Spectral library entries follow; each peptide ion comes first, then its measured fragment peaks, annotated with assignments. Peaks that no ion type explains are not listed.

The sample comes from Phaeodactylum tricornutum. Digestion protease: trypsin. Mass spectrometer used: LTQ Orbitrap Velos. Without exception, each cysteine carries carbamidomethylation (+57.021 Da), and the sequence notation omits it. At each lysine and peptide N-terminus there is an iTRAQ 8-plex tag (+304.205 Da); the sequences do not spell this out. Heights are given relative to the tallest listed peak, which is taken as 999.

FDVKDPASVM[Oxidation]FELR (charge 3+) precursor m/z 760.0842
175.119 208 y1
288.203 187 y2
305.211 214 cleaved tag
452.279 136 b1
549.838 115 b4^2+
567.307 253 b2
607.353 985 b5^2+
691.402 79 b7^2+
738.749 999 parent-64^3+
849.456 82 b10-17^2+
987.516 234 b12-17^2+
1001.541 587 y9-64
1065.542 392 y9
Reliability: very strong

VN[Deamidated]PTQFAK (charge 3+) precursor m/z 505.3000
101.070 132 imm. Q
305.209 315 cleaved tag
404.278 260 b1
451.315 999 y1
499.294 287 parent-18^3+
519.303 572 b2
522.351 741 y2
669.420 632 y3
699.396 207 b4-18
717.404 187 b4
797.480 163 y4
845.463 424 b5
Reliability: very strong

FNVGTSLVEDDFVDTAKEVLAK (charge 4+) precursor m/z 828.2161
305.209 178 cleaved tag
360.103 163 int. EDD
451.316 643 y1
459.169 175 int. VEDD
522.352 786 y2
566.324 219 b2
635.436 675 y3
648.426 223 y6^2+
665.390 246 b3
722.417 161 b4
791.981 748 y9^2+
823.451 254 b5
841.517 482 y10^2+
863.541 248 y5
892.479 426 b6-18
910.490 424 b6
915.053 320 y11^2+
972.561 361 y12^2+
1023.576 724 b7
1030.078 531 y13^2+
1085.594 168 y14-18^2+
1094.598 999 y14^2+
1122.645 495 b8
1144.133 373 y15^2+
1481.734 250 b11
Reliability: very strong